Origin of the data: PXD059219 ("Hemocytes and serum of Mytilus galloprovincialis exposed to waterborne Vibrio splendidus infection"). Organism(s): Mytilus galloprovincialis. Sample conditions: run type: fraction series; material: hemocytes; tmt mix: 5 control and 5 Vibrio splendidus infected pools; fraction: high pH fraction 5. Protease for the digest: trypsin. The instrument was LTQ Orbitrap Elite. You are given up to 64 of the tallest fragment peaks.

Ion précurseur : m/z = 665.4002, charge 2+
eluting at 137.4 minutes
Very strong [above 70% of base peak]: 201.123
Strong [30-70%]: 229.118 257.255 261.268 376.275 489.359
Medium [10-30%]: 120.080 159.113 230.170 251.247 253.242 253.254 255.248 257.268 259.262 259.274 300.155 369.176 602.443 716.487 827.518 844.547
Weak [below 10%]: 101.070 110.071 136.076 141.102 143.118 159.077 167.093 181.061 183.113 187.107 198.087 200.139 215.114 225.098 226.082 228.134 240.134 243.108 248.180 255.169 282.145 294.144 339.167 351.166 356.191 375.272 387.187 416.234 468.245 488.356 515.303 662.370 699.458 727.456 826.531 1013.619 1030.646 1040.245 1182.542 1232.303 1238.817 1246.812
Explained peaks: 101.070: imm(Q), 159.077: int(AS), 159.113: int(SV-CO), 187.107: int(SV), 200.139: int(VQ-CO), 201.123: a_2, 215.114: int(QN-CO), 228.134: int(VQ), 229.118: b_2, 230.170: whole tag, 243.108: int(QN), 282.145: b_3-H2O, 300.155: b_3, 356.191: int(QNL), 369.176: b_4-H2O, 376.275: y_1, 387.187: b_4, 468.245: b_5-H2O, 489.359: y_2, 602.443: y_3, 699.458: y_4-NH3, 716.487: y_4, 827.518: y_5-NH3, 844.547: y_5, 1013.619: y_7-NH3, 1030.646: y_7
Best candidate: DLASVQNLLK(tmt), 99%
Elemental formula: C56[13C]4H105N14[15N]O18 | Monoisotopic mass: 1328.7867 Da | Error: -0.6 ppm | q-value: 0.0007 | Source protein: Spectrin alpha (MGAL_10B045158, A0A8B6D810) | Position in protein: 1646-1655 | Organism: Mytilus galloprovincialis | Residues whose order the peaks leave open: D1-L2